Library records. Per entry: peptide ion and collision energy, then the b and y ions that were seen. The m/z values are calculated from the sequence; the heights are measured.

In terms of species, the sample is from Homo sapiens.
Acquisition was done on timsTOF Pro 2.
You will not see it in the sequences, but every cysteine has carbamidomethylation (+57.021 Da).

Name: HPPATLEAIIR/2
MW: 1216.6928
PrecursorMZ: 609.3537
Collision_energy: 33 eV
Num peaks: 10
235.119 100 b2
288.203 43 y2
472.324 46 y4
601.367 32 y5
714.451 33 y6
815.499 17 y7
886.536 38 y8
930.504 33 b9
983.588 79 y9
1080.641 17 y10

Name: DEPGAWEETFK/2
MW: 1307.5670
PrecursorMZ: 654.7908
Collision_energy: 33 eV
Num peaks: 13
245.077 7 b2
294.181 8 y2
342.130 27 b3
395.229 26 y3
399.151 36 b4
470.188 17 b5
524.271 69 y4
653.314 100 y5
785.310 16 b7
839.393 55 y6
910.430 46 y7
967.452 72 y8
1064.505 60 y9

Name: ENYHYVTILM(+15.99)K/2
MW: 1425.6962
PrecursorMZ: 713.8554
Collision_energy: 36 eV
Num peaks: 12
294.148 64 y2
407.156 100 b3
407.232 62 y3
520.316 51 y4
544.215 53 b4
621.364 14 y5
707.278 63 b5
720.432 16 y6
806.347 14 b6
883.496 80 y7
907.394 18 b7
1020.555 33 y8

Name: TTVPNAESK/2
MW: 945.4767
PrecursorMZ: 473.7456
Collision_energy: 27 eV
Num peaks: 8
234.145 17 y2
363.187 11 y3
434.225 14 y4
548.267 21 y5
584.304 10 b6
645.320 100 y6
744.389 50 y7
845.436 3 y8

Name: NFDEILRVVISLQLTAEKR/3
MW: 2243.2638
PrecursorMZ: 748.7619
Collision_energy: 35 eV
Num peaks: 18
303.214 31 y2
359.216 100 y6²⁺
423.246 83 y7²⁺
432.257 55 y3
444.732 63 b7²⁺
494.267 69 b8²⁺
503.294 45 y4
506.188 32 b4
543.801 86 b9²⁺
579.846 77 y10²⁺
604.341 54 y5
643.859 75 b11²⁺
700.401 69 b12²⁺
717.425 63 y6
756.965 54 y13²⁺
845.484 79 y7
958.568 59 y8
992.083 37 y17²⁺

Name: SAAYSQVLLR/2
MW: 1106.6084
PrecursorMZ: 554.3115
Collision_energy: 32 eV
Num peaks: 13
230.114 18 b3
288.203 21 y2
393.177 17 b4
401.287 16 y3
480.209 4 b5
500.355 17 y4
608.267 3 b6
628.414 22 y5
715.446 100 y6
820.420 3 b8
878.509 18 y7
949.547 12 y8
1020.584 20 y9

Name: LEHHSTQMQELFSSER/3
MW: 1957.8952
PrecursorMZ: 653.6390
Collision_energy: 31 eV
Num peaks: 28
243.134 53 b2
302.646 48 b5²⁺
304.162 23 y2
313.151 88 y5²⁺
353.169 55 b6²⁺
369.693 29 y6²⁺
380.193 11 b3
391.194 29 y3
417.199 94 b7²⁺
478.226 69 y4
482.719 39 b8²⁺
517.252 36 b4
546.748 60 b9²⁺
563.763 54 y9²⁺
604.284 30 b5
611.269 100 b10²⁺
625.294 88 y5
667.812 64 b11²⁺
705.331 41 b6
738.378 58 y6
833.390 11 b7
858.892 10 y14²⁺
867.421 55 y7
964.431 27 b8
995.479 25 y8
1092.489 45 b9
1126.520 27 y9
1334.616 54 b11

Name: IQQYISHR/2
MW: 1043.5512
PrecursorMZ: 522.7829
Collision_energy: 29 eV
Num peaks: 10
242.150 34 b2
312.178 24 y2
370.208 52 b3
399.210 70 y3
512.294 52 y4
533.272 12 b4
646.356 5 b5
675.357 83 y5
803.416 100 y6
931.474 13 y7

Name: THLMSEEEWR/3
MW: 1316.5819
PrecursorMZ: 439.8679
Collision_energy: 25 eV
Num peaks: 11
239.114 27 b2
352.198 88 b3
361.198 63 y2
483.238 38 b4
490.241 100 y3
570.270 73 b5
619.283 73 y4
699.313 32 b6
748.326 9 y5
828.356 35 b7
957.398 9 b8

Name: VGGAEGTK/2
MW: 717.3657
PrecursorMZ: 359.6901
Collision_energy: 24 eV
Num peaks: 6
248.160 15 y2
305.182 21 y3
434.225 24 y4
505.262 22 y5
562.283 26 y6
619.305 100 y7

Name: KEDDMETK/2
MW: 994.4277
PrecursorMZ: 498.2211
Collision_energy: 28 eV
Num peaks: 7
248.160 100 y2
508.244 85 y4
623.271 90 y5
738.297 85 y6
748.282 75 b6
849.329 65 b7
867.340 95 y7

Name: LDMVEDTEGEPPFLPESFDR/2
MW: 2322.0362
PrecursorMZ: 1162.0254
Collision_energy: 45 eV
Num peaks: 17
290.146 34 y2
360.159 69 b3
437.214 73 y3
459.227 31 b4
524.246 56 y4
588.270 66 b5
703.297 33 b6
750.342 100 y6
804.344 16 b7
863.426 36 y7
933.387 16 b8
990.408 40 b9
1010.494 51 y8
1107.547 37 y9
1119.451 16 b10
1204.600 79 y10
1216.504 63 b11

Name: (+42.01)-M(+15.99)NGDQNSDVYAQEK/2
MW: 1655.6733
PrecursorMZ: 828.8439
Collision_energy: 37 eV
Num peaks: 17
276.155 76 y2
304.096 100 b2
361.118 93 b3
404.214 47 y3
475.251 90 y4
476.145 53 b4
604.203 47 b5
638.314 69 y5
718.246 72 b6
737.383 97 y6
805.278 17 b7
852.410 48 y7
920.305 53 b8
939.442 47 y8
1053.485 17 y9
1181.543 47 y10
1353.592 64 y12